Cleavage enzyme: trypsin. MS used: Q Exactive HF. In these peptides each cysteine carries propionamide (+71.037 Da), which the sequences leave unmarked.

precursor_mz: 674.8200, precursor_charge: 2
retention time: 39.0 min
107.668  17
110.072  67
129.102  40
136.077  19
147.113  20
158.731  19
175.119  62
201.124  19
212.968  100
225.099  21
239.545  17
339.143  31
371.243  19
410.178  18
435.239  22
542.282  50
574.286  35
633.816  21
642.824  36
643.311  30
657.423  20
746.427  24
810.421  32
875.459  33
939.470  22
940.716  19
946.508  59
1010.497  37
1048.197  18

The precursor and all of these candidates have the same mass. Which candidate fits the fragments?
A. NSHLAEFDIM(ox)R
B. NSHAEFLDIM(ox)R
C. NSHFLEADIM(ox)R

B = NSHAEFLDIM(ox)R.

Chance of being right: 99%
Fragment matches: 110.072 [H immonium], 175.119 [y1], 946.508 [y8-CH4SO], 542.282 [y9-CH4SO++], 1010.497 [y8], 642.824 [precursor-CH4SO++], 574.286 [y9++], 875.459 [y7-CH4SO], 810.421 [y6], 339.143 [b3], 746.427 [y6-CH4SO], 435.239 [y3], 939.470 [y7], 371.243 [y3-CH4SO], 410.178 [b4]